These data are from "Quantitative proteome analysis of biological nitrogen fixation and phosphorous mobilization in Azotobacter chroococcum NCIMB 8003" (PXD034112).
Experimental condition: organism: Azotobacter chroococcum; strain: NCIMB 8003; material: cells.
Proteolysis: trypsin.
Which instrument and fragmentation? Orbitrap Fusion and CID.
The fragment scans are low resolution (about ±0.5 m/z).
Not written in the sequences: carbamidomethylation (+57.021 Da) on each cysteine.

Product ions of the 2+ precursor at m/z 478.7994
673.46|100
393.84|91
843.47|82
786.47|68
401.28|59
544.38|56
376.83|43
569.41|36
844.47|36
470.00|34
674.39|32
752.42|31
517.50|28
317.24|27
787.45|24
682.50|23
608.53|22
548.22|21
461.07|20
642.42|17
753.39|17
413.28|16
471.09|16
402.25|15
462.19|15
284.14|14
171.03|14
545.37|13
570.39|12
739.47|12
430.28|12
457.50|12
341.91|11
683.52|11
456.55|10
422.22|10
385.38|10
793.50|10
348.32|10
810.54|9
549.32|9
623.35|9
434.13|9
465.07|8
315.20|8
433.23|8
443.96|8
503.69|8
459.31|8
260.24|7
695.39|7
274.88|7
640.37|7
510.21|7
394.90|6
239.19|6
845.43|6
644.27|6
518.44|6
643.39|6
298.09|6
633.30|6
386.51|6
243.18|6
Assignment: LGLENIGLK (confidence 75%); or LGLENIGIK (confidence 20%)
Mass alone cannot separate the I and L versions.
Peak annotations under the best match: 171.03 (b2); 243.18 (y2-NH3); 260.24 (y2); 284.14 (b3); 317.24 (y3); 393.84 (y7++); 413.28 (b4); 422.22 (y8++); 430.28 (y4); 470.00 (precursor-H2O++); 510.21 (b5-NH3); 544.38 (y5); 545.37 (y5 isotope); 623.35 (b6-NH3); 640.37 (b6); 673.46 (y6); 674.39 (y6 isotope); 786.47 (y7); 787.45 (y7 isotope); 793.50 (b8-NH3); 810.54 (b8); 843.47 (y8); 844.47 (y8 isotope)